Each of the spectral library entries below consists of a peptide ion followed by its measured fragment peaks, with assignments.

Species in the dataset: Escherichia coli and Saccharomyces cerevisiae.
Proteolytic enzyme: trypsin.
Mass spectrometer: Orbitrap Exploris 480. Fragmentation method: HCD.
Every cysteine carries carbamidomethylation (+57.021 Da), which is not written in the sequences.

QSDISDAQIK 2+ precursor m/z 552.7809
126.056=6,
129.066=3,
129.102=16 y1-H2O,
130.086=13 y1-NH3,
130.736=2,
136.076=6,
147.113=26 y1,
170.093=9,
171.077=12,
181.061=7,
188.104=12 a2,
193.098=6,
198.087=13 b2-H2O,
199.072=9 b2-NH3,
200.103=10 int. AQ,
201.123=22 int. IS,
203.067=3 int. SD,
216.098=10 b2,
229.117=3 int. DI,
260.197=25 y2,
274.103=6 int. SDA,
291.130=5,
296.091=5,
313.115=16 b3-H2O,
314.100=11 b3-NH3,
315.131=9 int. DAQ,
316.153=4 int. SDI,
326.209=6,
331.125=9 b3,
371.230=7 y3-NH3,
375.737=3,
381.177=3,
388.256=4 y3,
399.190=16,
402.162=25 int. SDAQ,
426.199=6 b4-H2O,
427.187=6 b4-NH3,
436.228=3 y8-H2O²⁺,
437.232=4,
444.210=3 b4,
459.293=31 y4,
497.226=3,
502.213=4,
514.215=4 b5-NH3,
515.240=9,
534.763=4,
535.264=5,
543.775=53 p-H2O²⁺,
574.318=23 y5,
628.251=19 b6-H2O,
643.344=3 y6-H2O,
656.324=3,
661.351=100 y6,
699.288=12 b7-H2O,
716.325=4,
717.305=4 b7,
735.327=3,
774.442=18 y7,
799.359=3,
827.356=27 b8-H2O,
889.460=21 y8,
976.494=15 y9
Match probability: 0.99

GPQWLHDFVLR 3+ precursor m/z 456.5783
120.081=16 Imm-F,
123.117=6,
127.087=100 a2,
130.065=10,
143.118=5,
155.081=34 b2,
158.092=5 y1-NH3,
159.092=10 Imm-W,
166.061=5,
172.108=8,
175.119=30 y1,
184.133=4,
198.125=4 int. PQ-CO,
199.180=4,
201.123=6,
202.108=6,
226.118=10 int. PQ,
233.166=8,
251.151=7 int. LH,
253.093=11 int. HD,
255.148=8 a3,
261.160=5,
269.140=8,
270.125=9,
271.176=6 y2-NH3,
272.175=11,
283.141=4 b3,
287.149=10 int. QW-CO,
288.203=11 y2,
297.136=10,
309.164=3,
315.146=4 int. QW,
317.676=4,
366.179=4 int. LHD,
387.272=12 y3,
389.187=9,
393.716=84 y6²⁺,
412.199=4 int. PQW,
415.717=32,
431.898=8,
437.571=16 y10³⁺,
440.226=4,
450.257=13 y7²⁺,
485.282=5,
520.269=6,
525.286=3 int. PQWL,
534.340=44 y4,
534.784=15 y8-NH3²⁺,
535.273=4,
543.299=14 y8²⁺,
547.261=4,
576.314=3,
589.810=4,
598.322=26 y9-H2O²⁺,
598.817=60 y9-NH3²⁺,
607.330=4 y9²⁺,
640.352=8,
649.368=77 y5,
662.312=4,
663.292=9,
753.446=3,
786.427=50 y6,
810.451=8,
899.511=31 y7
Match probability: 0.99